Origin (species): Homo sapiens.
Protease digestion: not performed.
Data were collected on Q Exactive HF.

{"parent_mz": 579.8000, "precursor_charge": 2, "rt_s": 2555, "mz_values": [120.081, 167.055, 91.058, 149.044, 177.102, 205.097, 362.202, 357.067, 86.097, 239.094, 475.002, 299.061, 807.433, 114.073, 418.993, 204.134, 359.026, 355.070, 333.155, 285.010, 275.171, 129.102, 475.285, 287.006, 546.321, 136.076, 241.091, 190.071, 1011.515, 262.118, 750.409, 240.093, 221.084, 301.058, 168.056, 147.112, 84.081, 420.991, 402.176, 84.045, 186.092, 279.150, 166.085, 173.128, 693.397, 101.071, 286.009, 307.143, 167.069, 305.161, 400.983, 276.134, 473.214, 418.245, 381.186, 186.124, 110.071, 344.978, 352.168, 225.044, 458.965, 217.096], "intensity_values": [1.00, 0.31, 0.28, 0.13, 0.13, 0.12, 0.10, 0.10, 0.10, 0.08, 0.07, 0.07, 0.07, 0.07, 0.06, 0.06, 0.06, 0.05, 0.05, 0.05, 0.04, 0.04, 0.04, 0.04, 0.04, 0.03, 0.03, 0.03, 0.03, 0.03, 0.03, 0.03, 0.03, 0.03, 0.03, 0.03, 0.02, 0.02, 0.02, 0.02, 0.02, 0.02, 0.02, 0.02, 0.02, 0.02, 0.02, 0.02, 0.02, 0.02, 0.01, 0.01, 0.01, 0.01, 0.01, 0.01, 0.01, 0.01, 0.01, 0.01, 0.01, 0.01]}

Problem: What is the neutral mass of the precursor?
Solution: 1157.585 Da, found by subtracting 1.00728 from the m/z and multiplying the difference by 2.

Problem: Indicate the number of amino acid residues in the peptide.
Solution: Its length is 12 residues.

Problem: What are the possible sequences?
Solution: FGFGGFAISAGK
Chance of being right: 99%
Other contenders: nothing close

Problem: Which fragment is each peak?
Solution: imm(K-NH3) at 84.081; imm(L/I) at 86.097; imm(F) at 120.081; y1-H2O at 129.102; y1 at 147.112; a2 at 177.102; y2-H2O at 186.124; y2 at 204.134; b2 at 205.097; int. GFG at 262.118; y3 at 275.171; int. GFA at 276.134; int. GGFA at 333.155; b3 at 352.168; y4 at 362.202; y5 at 475.285; y6 at 546.321; y7 at 693.397; y8 at 750.409; y9 at 807.433; y11 at 1011.515

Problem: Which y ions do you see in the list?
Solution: y1, y2, y3, y4, y5, y6, y7, y8, y9 and y11.